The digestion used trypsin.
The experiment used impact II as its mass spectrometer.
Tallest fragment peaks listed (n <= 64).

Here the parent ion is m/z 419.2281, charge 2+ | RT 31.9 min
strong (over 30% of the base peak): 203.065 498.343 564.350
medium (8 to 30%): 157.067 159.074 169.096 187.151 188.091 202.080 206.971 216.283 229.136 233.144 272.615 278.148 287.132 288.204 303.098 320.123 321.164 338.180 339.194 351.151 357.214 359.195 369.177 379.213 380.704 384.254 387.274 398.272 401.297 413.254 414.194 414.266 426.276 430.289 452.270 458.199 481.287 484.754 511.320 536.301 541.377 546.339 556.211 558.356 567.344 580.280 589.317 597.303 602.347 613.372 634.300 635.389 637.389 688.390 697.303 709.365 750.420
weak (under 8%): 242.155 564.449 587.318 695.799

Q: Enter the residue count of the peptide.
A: Length: 7 residues.

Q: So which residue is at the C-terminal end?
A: Arginine, symbol R.

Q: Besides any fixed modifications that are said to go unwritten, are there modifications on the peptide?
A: Negative.

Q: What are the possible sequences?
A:
1. SDALLYR - 95%

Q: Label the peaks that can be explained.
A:
b2: 203.065
y2: 338.180
b4-H2O: 369.177
y4-H2O: 546.339
y4: 564.350
y5: 635.389
y6: 750.420

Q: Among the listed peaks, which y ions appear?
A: y2, y4, y5 and y6.

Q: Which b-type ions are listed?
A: b2.